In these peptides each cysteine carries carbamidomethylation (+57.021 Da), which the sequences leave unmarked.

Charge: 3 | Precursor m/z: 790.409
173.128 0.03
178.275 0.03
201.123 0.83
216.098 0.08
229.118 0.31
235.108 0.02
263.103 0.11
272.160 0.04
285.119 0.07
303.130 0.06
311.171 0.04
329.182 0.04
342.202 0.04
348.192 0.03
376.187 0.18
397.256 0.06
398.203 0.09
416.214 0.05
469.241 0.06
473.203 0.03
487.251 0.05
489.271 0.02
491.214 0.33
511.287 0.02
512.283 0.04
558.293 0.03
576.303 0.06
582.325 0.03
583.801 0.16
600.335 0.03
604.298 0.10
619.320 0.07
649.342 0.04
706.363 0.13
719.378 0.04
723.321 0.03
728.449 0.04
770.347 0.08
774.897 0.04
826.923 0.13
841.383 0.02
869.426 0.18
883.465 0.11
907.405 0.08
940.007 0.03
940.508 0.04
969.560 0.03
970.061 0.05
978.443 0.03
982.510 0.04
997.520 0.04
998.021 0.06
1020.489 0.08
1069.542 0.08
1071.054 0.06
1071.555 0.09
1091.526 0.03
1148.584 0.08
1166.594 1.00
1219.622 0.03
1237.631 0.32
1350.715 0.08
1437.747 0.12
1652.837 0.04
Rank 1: DIFDILSQSLAPSIYGHDHIK
Posterior probability: 99%
Other contenders: none close
PTMs: none; Monoisotopic mass: 2368.2063 Da; Share of listed intensity explained: 87%; Bonds covered: 16 of 20; Protein: DNA replication licensing factor MCM3 (MCM3, P24279); Residues: 358-378; Order taken from the database: D1-I2, S7-Q8, H19-K21
Assigned peaks: y10 (1166.594), a2 (201.123), b4 (491.214), y11 (1237.631), b2 (229.118), y7 (869.426), b3 (376.187), y10^2 (583.801), y6 (706.363), y15^2 (826.923), y13 (1437.747), y16^2 (883.465), int(FD) (263.103), b5 (604.298), y19^2 isotope (1071.555), y10-H2O (1148.584), y12 (1350.715), int(SQ) (216.098), y9 (1069.542), int(SQS-H2O) (285.119), y11^2 (619.320), y3 (397.256), int(SQS) (303.130), y19^2 (1071.054), y18^2 isotope (998.021), a5 (576.303), int(LSQS) (416.214), y8 (982.510), y17^2 isotope (940.508), y14-NH3^2 (774.897), y5 (649.342), y13^2 (719.378), y18^2 (997.520), y4 (512.283), int(DIL) (342.202), y15 (1652.837), int(SLA) (272.160), int(LSQ) (329.182), int(LSQ-H2O) (311.171), y11-H2O (1219.622), y17^2 (940.007), a3 (348.192), b4-H2O (473.203), int(FD-CO) (235.108), int(IFDI) (489.271)

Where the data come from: Taxon: Saccharomyces cerevisiae. Crosslinking mass spectrometry was used to check the 3D organisation of the phosphorylated MCM2-7 double hexamer bound to Sld3-Sld7, especially the flexible Sld3/7 regions, in support of cryo-EM models. A single BS3-crosslinked preparation was digested and fractionated by size exclusion chromatography, and each fraction was analysed by LC-MS/MS, with some fractions injected twice. Sample conditions: run type: fraction series; material: purified MCM2-7 double hexamer-Sld3/Sld7 protein complex; treatment: BS3 crosslinking; dose: 5 mM BS3; extract: tryptic peptides, size exclusion enriched crosslinked peptides; fraction: SEC fraction 9. The digestion used trypsin. Mass spectrometer used: Orbitrap Fusion Lumos.